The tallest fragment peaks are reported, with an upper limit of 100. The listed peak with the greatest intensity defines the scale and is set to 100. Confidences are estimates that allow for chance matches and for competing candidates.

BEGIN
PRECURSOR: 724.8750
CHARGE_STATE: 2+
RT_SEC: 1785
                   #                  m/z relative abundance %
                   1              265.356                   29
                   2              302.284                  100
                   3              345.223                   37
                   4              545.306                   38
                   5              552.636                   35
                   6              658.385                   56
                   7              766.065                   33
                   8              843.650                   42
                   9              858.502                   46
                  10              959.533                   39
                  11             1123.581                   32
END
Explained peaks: 345.223 y3; 545.306 y5; 658.385 y6; 858.502 y8
Top candidate: INDM[+15.9949]TTVLAEGIR [90%]
Molecular formula: C60H105N17O22S
Calculated mass: 1447.7341 Da
Error: +0.9 ppm
Matched intensity: 36%
Backbone bonds with an ion: 4 of 12

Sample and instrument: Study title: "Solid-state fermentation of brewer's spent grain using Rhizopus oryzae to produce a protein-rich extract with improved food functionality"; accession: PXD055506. Organisms in this study: Hordeum vulgare and Rhizopus arrhizus. Experimental condition: treatment: solid-state fermentation with Rhizopus oryzae; material: brewer's spent grain. The proteins had been digested by trypsin. Spectra were acquired by HCD fragmentation; the instrument was Q Exactive HF.